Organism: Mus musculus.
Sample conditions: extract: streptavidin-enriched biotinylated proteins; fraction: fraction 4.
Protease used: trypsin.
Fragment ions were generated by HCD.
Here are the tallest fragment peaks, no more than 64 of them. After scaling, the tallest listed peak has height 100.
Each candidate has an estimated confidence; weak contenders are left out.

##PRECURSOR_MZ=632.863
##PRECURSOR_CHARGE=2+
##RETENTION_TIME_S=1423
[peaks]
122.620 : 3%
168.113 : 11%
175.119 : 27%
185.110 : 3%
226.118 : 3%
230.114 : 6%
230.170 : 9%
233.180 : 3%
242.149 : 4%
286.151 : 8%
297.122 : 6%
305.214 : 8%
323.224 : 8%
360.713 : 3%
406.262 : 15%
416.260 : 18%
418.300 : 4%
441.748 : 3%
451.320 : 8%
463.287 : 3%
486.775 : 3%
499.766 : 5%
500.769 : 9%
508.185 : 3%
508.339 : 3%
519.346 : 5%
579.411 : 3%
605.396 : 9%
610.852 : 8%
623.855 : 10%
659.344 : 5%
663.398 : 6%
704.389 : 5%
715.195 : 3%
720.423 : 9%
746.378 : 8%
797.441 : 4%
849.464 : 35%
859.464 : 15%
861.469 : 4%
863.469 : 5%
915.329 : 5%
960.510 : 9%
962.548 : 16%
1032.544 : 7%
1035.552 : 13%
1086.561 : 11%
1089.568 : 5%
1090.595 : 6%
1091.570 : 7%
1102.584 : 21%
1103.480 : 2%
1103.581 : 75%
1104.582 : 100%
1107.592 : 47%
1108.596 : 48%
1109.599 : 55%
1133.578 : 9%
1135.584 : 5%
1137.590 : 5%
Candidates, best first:
1) [TMTpro]-TLSGGELQR - near certain, 99%
Modified residues: a TMTpro tag on the N-terminus; Elemental formula: C47[13C]7H94N14[15N]2O18; Calculated mass: 1263.7108 Da; Intensity explained: 25%; Bonds covered: 8 of 8; Precursor neutral mass: 1263.711 Da; Order not shown by the fragments: none
Marked peaks:
  175.119 y(1)
  416.260 y(3)
  659.344 y(6)
  746.378 y(7)
  859.464 y(8)
  406.262 b(1)
  519.346 b(2)
  663.398 b(4)
  720.423 b(5)
  849.464 b(6)
  962.548 b(7)
  286.151 y(2)-NH3
  623.855 precursor-H2O^2
  305.214 tag ion